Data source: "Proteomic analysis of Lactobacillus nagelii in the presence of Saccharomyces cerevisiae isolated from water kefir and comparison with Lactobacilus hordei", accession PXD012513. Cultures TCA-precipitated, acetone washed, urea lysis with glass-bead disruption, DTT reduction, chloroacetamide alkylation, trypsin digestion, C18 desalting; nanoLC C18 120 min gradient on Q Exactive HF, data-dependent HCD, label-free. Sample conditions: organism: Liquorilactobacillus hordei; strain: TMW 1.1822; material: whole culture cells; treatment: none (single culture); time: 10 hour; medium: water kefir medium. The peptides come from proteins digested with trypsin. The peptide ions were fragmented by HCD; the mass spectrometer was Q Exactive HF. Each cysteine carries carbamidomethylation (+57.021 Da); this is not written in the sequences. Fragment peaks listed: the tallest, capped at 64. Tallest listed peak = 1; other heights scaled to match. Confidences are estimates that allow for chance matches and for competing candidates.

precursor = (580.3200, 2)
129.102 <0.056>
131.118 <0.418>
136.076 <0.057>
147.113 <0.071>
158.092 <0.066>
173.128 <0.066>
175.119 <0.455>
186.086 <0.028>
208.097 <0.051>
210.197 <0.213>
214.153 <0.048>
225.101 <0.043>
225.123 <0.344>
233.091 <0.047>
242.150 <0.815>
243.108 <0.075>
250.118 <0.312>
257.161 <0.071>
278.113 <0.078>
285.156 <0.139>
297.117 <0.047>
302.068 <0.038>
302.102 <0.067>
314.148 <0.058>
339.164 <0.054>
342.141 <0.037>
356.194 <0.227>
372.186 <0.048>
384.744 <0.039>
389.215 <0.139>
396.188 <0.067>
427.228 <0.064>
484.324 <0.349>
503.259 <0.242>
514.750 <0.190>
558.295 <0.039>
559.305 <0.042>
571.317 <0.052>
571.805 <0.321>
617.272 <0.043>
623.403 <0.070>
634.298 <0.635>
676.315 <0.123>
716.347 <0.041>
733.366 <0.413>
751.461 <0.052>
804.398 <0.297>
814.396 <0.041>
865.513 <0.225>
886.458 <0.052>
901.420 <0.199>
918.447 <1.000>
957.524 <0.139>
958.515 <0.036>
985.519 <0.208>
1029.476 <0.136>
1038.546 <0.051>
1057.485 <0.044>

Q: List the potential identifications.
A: {"NYNQRPIVR": "very likely, 95%"}

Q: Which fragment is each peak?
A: 175.119 is y1, 484.324 is y4, 384.744 is y6²⁺, 278.113 is b2, 676.315 is b5, 886.458 is b7, 985.519 is b8, 158.092 is y1-NH3, 257.161 is y2-NH3, 623.403 is y5-NH3, 751.461 is y6-NH3, 250.118 is a2, 957.524 is a8, 571.317 is parent-H2O²⁺, 571.805 is parent-NH3²⁺, 136.076 is Y immonium
Probably co-isolated: IQNAVMNNQK [z=2] - 147.113 is y1, 242.150 is b2, 356.194 is b3, 389.215 is y3, 427.228 is b4, 503.259 is y4, 634.298 is y5, 733.366 is y6, 804.398 is y7, 918.447 is y8